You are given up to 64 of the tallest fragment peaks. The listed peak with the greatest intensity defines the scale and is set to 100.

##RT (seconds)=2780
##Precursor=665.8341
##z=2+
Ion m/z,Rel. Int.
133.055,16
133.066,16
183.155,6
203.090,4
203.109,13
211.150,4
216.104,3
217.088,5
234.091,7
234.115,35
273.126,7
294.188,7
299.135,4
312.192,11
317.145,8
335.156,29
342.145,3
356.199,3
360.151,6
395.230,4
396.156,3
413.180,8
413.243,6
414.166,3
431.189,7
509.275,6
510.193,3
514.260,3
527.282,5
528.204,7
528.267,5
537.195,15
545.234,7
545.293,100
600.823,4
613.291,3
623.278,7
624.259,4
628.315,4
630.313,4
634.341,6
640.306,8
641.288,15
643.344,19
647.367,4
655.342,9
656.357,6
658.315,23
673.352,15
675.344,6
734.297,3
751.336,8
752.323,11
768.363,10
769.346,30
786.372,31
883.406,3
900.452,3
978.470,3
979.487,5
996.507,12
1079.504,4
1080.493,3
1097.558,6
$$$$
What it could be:
1. SANSANLQPITTN (firm, 99%)
Modified residues: none | Chemical formula: C54H91N17O22 | Calculated mass: 1329.6525 Da | Explained intensity: 57% | Bonds covered: 7 of 12 | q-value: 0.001 | Neutral mass: 1329.654 Da
Peaks accounted for: y5 545.293; b8 786.372; b8-NH3 769.346; y3 335.156; b7 658.315; y6 673.352; b7-NH3 641.288; b10 996.507; internal-PIT 312.192; b8-H2O 768.363; y6-H2O 655.342; b5-H2O 413.180; y3-H2O 317.145; b7-H2O 640.306; b5 431.189; b6-NH3 528.204; b6 545.234; b4 360.151; b11 1097.558; y5-NH3 528.267; y5-H2O 527.282; b10-NH3 979.487; b4-H2O 342.145; b5-NH3 414.166

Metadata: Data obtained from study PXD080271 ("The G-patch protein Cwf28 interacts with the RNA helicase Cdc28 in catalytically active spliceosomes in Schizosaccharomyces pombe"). Taxon: Schizosaccharomyces pombe. The study asks which proteins associate with the essential fission yeast G-patch protein Cwf28, to place it within the spliceosome. Native Cwf28-containing complexes were isolated by tandem affinity purification from a TAP-tagged strain and identified by LC-MS/MS. Two biological replicates were each measured in technical duplicate, with no control pulldown. Conditions of this sample: strain: h- cwf28-TAP::KanMX4; genotype: Cwf28 C-terminally TAP-tagged; material: tandem affinity purification eluate from cells; treatment: bait: Cwf28-TAP; medium: YE + 5S, 32 °C; extract: tandem affinity purification, tryptic digest. Cleaved with trypsin. For these measurements the instrument was LTQ Orbitrap Elite and fragmentation was done by HCD.